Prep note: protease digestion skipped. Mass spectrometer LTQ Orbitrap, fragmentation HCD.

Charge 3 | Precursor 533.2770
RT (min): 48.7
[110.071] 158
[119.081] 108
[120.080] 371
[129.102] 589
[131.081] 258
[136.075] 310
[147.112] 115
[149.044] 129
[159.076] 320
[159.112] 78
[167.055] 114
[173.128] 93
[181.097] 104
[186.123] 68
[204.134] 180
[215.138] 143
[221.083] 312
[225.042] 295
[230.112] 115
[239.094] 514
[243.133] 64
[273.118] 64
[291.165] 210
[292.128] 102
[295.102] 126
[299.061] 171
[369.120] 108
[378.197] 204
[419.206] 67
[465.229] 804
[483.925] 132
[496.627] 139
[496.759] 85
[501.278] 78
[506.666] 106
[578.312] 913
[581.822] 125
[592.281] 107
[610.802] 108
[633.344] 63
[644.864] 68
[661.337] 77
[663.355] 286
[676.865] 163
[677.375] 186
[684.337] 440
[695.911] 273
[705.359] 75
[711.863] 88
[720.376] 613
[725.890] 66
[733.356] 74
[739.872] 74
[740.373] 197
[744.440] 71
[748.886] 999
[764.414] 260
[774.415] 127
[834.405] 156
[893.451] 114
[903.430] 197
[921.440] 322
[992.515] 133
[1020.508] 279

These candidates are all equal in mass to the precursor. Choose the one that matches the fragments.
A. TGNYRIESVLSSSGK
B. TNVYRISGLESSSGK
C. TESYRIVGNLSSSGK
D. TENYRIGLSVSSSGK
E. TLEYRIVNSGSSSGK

A, TGNYRIESVLSSSGK. Matched ions (b and y): 20 for A, 6 for B, 8 for C, 8 for D and 8 for E.

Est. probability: 0.99
Fragment ions: y1 (147.112) | y2 (204.134) | y3 (291.165) | y4 (378.197) | y5 (465.229) | y6 (578.312) | y7 (677.375) | y8 (764.414) | y9 (893.451) | y11^2+ (581.822) | y12^2+ (663.355) | y13^2+ (720.376) | y14^2+ (748.886) | b2 (159.076) | b3 (273.118) | b5 (592.281) | b6 (705.359) | b7 (834.405) | b8 (921.440) | b9 (1020.508) | y1-18 (129.102) | y2-18 (186.123) | y13-17^2+ (711.863) | y14-17^2+ (740.373) | b8-18 (903.430) | a2 (131.081) | a9 (992.515) | int. IE-28 (215.138) | int. IE (243.133) | imm(Y) (136.075)